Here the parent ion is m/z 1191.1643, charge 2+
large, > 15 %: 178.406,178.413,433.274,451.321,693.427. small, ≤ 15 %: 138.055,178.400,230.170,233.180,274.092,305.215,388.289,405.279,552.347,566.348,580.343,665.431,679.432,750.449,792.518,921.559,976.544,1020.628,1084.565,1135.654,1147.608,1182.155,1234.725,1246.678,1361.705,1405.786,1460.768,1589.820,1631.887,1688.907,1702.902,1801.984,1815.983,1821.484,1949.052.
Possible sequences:
  [TMTpro]-QFLGPEGNVDVELIDK[TMTpro], probability 99%
Monoisotopic mass: 2380.3135 Da; Mass error: +0.2 ppm; Matched intensity: 61%; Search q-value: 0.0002; Organism: Homo sapiens; Measured neutral mass: 2380.314 Da; Order not fixed by the main ion series: P5-E6, G7-N8
Peak labels: b3 = 693.427, y1 = 451.321, b1 = 433.274, b2 = 580.343, y2 = 566.348, b4 = 750.449, y13 = 1688.907, y3 = 679.432, y4 = 792.518, b10 = 1361.705, y6 = 1020.628, y5 = 921.559, y7 = 1135.654, b6 = 976.544, y12 = 1631.887, b8 = 1147.608, cleaved tag = 305.215, b9 = 1246.678, b12 = 1589.820, y10 = 1405.786, a3 = 665.431, a1 = 405.279, b13 = 1702.902, a2 = 552.347, y15 = 1949.052, y8 = 1234.725, parent-H2O++ = 1182.155, y14 = 1801.984, b11 = 1460.768, b14 = 1815.983

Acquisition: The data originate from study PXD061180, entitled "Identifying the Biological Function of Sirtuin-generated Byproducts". Sample organism: Homo sapiens. The sample: strain: HCT116; material: cell lysate; extract: soluble fraction after 48-58 °C heat gradient; multiplexed treatments: water control, O-acetyl-ADP-ribose, ADP-ribose, nicotinamide, NAD, AMP (1 mM each). The proteins underwent trypsin digestion. Setup: Orbitrap Fusion Lumos, HCD.